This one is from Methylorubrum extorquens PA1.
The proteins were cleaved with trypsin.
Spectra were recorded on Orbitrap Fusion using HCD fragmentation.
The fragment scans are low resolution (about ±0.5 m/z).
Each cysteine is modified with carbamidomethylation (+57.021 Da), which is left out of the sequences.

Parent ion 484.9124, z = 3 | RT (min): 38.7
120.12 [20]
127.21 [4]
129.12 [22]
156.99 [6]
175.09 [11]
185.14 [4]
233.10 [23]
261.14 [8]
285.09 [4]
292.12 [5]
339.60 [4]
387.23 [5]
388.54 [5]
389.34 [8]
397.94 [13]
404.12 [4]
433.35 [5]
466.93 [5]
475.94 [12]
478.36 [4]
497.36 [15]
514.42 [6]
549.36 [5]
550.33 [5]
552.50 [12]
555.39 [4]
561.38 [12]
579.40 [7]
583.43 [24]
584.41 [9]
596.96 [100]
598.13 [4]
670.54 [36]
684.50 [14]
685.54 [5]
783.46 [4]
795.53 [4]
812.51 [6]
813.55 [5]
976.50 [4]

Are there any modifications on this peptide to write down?
No, nothing to report.

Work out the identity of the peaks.
  120.12 imm(F)
  175.09 y1
  233.10 a2
  261.14 b2
  404.12 y6^2
  478.36 y3
  497.36 y8^2
  552.50 y9-H2O^2
  561.38 y9^2
  596.96 y10^2
  670.54 y11^2
  976.50 y8-NH3

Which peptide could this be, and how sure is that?
LFAQGEEAERFR (confidence 0.99)

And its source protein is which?
Histidinol-phosphatase (Mchl_5019, B7KTZ3), residues 167 to 178.